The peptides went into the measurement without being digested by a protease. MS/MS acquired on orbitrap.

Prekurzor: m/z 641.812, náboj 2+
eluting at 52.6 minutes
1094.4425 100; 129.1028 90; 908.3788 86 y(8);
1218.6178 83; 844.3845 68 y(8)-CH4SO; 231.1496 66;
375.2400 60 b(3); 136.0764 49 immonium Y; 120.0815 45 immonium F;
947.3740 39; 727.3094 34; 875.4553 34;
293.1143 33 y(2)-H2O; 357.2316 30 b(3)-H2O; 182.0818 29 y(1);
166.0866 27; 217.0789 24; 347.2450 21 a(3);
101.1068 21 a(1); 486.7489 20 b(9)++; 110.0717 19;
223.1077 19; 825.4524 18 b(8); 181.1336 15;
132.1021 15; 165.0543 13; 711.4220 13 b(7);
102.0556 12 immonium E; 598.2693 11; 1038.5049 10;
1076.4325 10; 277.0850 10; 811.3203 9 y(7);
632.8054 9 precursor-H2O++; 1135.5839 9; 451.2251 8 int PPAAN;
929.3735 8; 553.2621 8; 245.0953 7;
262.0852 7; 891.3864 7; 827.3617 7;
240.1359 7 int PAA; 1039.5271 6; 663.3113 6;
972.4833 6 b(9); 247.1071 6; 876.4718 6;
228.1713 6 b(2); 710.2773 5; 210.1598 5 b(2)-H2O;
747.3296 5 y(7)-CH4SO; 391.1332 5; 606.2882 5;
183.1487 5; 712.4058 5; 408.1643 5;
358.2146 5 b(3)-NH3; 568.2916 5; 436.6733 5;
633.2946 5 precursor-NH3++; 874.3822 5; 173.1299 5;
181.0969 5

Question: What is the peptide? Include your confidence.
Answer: KVFPPAANM(ox)EY
Est. probability: 99%

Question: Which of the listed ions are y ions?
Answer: y1, y7 and y8.

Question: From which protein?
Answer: Peptidase inhibitor 15 (PI15, O43692), residues 80 to 90.